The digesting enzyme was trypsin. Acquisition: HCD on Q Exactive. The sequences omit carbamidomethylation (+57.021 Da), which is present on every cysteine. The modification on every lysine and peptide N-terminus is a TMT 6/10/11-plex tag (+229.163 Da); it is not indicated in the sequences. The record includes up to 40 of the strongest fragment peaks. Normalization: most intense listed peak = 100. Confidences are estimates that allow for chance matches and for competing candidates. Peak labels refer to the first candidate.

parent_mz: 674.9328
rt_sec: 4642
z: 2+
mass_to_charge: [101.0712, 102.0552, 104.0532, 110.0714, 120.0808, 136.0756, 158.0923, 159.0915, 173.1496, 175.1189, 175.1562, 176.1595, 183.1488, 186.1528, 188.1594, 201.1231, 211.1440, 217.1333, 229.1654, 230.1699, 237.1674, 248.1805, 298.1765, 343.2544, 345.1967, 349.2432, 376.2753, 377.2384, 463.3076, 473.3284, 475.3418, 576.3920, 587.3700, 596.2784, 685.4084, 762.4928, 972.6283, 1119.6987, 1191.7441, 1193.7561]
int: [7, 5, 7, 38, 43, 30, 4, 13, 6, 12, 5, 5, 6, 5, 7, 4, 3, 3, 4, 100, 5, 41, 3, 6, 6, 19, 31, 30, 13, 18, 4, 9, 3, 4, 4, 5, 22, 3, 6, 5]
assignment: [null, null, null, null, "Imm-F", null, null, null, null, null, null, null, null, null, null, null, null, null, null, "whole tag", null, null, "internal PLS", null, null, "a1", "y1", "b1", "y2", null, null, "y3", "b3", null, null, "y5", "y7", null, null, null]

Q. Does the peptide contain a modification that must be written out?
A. Modifications to report: none.

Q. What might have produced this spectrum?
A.
- FPLSVLSK: 98%